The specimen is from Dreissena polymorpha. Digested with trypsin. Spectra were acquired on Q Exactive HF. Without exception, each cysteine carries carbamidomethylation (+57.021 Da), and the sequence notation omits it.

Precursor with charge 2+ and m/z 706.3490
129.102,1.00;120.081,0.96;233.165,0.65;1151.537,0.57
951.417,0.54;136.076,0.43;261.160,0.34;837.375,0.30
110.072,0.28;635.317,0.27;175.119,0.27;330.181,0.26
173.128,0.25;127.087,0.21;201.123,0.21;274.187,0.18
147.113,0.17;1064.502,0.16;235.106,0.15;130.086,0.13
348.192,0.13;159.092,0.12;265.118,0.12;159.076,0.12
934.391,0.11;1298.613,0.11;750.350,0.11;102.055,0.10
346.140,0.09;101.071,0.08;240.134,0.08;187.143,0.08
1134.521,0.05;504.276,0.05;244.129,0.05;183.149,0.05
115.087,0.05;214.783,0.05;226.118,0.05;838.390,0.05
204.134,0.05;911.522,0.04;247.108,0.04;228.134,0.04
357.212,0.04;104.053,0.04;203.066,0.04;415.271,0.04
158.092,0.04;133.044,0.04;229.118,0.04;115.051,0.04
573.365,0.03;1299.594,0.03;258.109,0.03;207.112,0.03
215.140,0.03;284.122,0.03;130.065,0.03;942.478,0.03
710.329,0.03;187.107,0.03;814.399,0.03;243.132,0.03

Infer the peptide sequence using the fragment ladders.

Charge 2+ and m/z 706.3490 put the neutral mass of the precursor at 1410.683 Da.

y series, read from the C-terminus, starting from water plus a proton (19.018):
y1 175.119: +156.101 = R
y2 274.187: +99.068 = V
y4 504.276: +230.089 = perhaps E + T, or M + V (order unknown)
y5 635.317: +131.041 = M
y6 750.350: +115.033 = D
y7 837.375: +87.025 = S
y8 951.417: +114.042 = N
y9 1064.502: +113.085 = L/I
y10 1151.537: +87.035 = S
y11 1298.613: +147.076 = F
Spacing between the final y ion and MH+: 113.08 = L/I

Take a proton (1.007) as the start and read the b series from the N-terminus:
b2 261.160: +260.153 = perhaps F + L/I (order unknown)
b3 348.192: +87.032 = S

The steps fix LFSLNSDM[230.089 Da]VR, where a mass stands for residues that they leave open. Leu and Ile weigh the same, so both are written L.

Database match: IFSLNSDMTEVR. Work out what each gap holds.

230.089: TE, 230.090 by calculation
Whole peptide: calculated 1410.681 Da, measured 1410.683.

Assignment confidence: 0.99
Peak assignments:
ion	m/z
E immonium	102.06
M immonium	104.05
F immonium	120.08
y1-NH3+	158.09
int(SL-CO)	173.13
y1+	175.12
int(SL)	201.12
int(SD)	203.07
int(FS-CO)	207.11
int(LN)	228.13
int(EV)	229.12
a2+	233.17
int(FS)	235.11
b2+	261.16
y2+	274.19
b3-H2O+	330.18
b3+	348.19
y4+	504.28
y5+	635.32
y6+	750.35
y7+	837.38
y8-NH3+	934.39
y8+	951.42
y9+	1064.50
y10+	1151.54
y11+	1298.61